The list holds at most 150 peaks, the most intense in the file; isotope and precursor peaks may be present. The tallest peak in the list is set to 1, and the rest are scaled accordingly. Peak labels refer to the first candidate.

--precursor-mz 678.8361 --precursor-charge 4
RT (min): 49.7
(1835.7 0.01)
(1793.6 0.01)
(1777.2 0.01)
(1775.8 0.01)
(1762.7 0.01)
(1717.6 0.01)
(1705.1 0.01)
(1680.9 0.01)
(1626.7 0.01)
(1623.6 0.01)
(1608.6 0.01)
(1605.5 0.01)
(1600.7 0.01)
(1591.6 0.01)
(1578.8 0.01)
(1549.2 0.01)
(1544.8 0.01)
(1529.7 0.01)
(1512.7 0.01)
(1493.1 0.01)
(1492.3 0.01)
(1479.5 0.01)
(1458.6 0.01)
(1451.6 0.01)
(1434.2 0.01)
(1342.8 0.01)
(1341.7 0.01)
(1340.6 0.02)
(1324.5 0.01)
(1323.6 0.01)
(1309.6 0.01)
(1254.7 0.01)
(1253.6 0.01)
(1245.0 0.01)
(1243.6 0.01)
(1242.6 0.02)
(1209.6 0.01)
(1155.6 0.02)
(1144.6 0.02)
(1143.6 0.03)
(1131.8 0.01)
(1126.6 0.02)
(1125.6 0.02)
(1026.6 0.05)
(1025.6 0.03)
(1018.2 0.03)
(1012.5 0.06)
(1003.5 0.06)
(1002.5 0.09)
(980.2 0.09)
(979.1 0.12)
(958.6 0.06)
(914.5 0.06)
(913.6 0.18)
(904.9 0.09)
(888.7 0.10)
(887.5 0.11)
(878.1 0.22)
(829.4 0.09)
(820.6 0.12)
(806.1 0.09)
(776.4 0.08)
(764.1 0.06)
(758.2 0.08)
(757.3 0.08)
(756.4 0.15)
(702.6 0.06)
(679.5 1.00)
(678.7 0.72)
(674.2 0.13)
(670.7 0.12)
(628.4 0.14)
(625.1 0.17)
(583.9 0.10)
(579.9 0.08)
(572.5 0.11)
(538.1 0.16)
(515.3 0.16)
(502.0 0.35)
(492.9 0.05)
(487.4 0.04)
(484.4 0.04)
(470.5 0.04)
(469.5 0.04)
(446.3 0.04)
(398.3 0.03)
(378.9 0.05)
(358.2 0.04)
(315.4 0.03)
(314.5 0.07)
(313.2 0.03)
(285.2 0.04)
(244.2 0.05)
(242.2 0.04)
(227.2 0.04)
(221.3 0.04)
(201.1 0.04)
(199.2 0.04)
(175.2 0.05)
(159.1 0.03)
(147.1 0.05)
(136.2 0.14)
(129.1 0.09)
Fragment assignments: y1-H2O (129.1), y1 (147.1), b2-NH3 (227.2), b2 (244.2), b3-H2O (313.2), b7^2 (378.9), y4 (446.3), a5 (487.4), b5 (515.3), b6 (628.4), y12^2 (670.7), precursor-H2O^4 (674.2), b7 (756.4), b7 M+1 (757.3), y15^2 (820.6), y16^2 (878.1), b8 (887.5), y17-NH3^2 or y17-H2O^2 (904.9), y17^2 (913.6), b9 (958.6), y18^2 (979.1), y9 (1012.5), y10 (1125.6), y11 (1253.6), y12 (1340.6), y12 M+1 (1341.7)
Interpretation: KDSALIQMADGNQSQLAMNHLNGQK - almost certain
Elemental formula: C111H186N36O39S2 | Monoisotopic mass: 2711.3119 Da | Precursor mass error: +1.2 ppm | Bonds covered: 13 of 24 | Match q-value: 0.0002 | From protein: Polypyrimidine tract-binding protein 2 (Ptbp2, Q91Z31) | Protein positions: 375-399 | Measured neutral mass: 2711.315 Da

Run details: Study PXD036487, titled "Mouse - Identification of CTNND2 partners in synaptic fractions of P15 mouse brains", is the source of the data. The sample comes from Mus musculus. Sample details: strain: Swiss; material: brain synaptic membrane fraction; time: postnatal day 15. Cleaved with trypsin. Fragmentation by HCD; spectra measured on Orbitrap Fusion. Fragments were measured at unit resolution, so match them within 0.5 m/z.